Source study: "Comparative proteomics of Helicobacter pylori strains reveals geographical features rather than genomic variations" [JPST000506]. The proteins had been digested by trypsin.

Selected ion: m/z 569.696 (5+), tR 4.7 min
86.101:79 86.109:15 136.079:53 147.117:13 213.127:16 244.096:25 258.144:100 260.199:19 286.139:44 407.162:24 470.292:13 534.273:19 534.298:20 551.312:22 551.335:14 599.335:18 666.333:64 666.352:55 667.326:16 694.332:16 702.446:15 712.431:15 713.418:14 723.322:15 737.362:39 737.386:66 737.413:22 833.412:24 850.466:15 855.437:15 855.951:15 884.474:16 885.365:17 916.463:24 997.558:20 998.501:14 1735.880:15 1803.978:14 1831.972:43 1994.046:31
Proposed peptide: [Carbamidomethyl]-DILDKIELIGNENHGLYLADQYIK
Confidence: outside chance, 35%
Neutral mass: 2843.444 Da
Peak identities:
258.144 a2
737.386 y6
666.352 y5
286.139 b2
1831.972 b16
737.413 b6-H2O
551.312 y4
534.298 y4-NH3
997.558 b8
260.199 y2
884.474 b7
850.466 y7